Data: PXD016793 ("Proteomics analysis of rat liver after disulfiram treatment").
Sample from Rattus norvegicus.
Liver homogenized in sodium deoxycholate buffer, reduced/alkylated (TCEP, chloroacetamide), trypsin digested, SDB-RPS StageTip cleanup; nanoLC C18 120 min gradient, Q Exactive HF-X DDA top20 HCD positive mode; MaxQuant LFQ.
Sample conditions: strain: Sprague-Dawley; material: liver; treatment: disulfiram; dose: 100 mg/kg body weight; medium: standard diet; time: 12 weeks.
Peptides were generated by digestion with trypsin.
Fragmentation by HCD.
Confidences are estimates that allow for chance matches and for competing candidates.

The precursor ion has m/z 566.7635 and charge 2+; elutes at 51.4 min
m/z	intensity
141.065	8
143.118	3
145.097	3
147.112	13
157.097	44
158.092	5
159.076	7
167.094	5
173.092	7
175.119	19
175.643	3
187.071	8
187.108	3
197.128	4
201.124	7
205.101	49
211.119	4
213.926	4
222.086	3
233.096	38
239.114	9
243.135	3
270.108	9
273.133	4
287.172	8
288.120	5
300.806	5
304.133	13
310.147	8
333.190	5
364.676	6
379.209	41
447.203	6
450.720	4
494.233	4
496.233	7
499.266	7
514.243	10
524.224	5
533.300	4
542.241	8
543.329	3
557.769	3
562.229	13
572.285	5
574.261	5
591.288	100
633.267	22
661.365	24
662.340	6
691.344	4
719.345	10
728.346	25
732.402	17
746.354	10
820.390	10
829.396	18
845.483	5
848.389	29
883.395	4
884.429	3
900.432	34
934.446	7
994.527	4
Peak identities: 175.119 = y1+; 379.209 = y3+; 494.233 = y4+; 591.288 = y5+; 728.346 = y6+; 364.676 = y6++; 829.396 = y7+; 900.432 = y8+; 450.720 = y8++; 233.096 = b2+; 304.133 = b3+; 542.241 = b5+; 158.092 = y1-NH3+; 574.261 = y5-NH3+; 524.224 = b5-H2O+; 205.101 = a2+; 514.243 = a5+; 145.097 = int(AT-CO); 173.092 = int(AT); 211.119 = int(TH-CO); 239.114 = int(TH); 270.108 = int(PDG)
Sequences that fit: {"TMATHPDGFR": "99%"}
Molecular formula: C48H73N15O15S
Monoisotopic mass: 1131.5131 Da
Precursor mass error: -0.6 ppm
Intensity explained: 54%
Backbone bonds with an ion: 7 of 9
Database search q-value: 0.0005
Cleavage: one end was not made by the enzyme